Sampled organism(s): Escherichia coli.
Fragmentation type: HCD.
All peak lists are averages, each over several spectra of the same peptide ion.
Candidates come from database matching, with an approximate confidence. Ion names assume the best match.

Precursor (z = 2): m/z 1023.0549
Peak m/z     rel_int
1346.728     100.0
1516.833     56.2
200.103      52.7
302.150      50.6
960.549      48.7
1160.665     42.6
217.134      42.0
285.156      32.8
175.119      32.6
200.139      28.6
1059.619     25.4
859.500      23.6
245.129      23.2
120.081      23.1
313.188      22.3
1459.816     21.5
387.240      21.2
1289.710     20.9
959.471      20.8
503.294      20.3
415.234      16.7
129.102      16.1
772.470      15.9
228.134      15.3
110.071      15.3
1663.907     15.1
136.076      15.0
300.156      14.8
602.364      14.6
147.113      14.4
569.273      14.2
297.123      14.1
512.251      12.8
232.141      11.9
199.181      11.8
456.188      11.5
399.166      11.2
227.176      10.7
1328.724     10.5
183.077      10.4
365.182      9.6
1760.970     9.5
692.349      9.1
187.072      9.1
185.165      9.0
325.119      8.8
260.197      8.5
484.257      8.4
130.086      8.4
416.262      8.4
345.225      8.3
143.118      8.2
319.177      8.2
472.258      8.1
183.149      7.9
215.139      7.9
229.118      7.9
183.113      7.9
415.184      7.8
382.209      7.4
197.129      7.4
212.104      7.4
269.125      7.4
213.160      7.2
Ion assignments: 175.119 [y1], 232.141 [y2], 345.225 [y3], 416.262 [y4], 503.294 [y5], 602.364 [y6], 772.470 [y8], 859.500 [y9], 960.549 [y10], 1059.619 [y11], 1160.665 [y12], 1289.710 [y13], 1346.728 [y14], 1459.816 [y15], 1516.833 [y16], 1663.907 [y17], 1760.970 [y18], 285.156 [b3], 382.209 [b4], 1328.724 [y14-H2O], 365.182 [b4-NH3], 512.251 [b5-NH3], 569.273 [b6-NH3], 143.118 [a2], 185.165 [internal-IV-CO], 187.072 [internal-GE], 212.104 [internal-NP], 213.160 [internal-IV], 217.134 [internal-PF-CO], 228.134 [internal-GLG], 245.129 [internal-PF], 269.125 [internal-GNP], 300.156 [internal-LGE], 302.150 [internal-PFG], 415.234 [internal-PFGL], 472.258 [internal-PFGLG], 120.081 [F immonium]
ID: IGNPFGLGETVTSGIVSALGR
ID confidence: high
Modified residues: none
Share of listed intensity explained: 68%
Backbone bonds with an ion: 17 of 20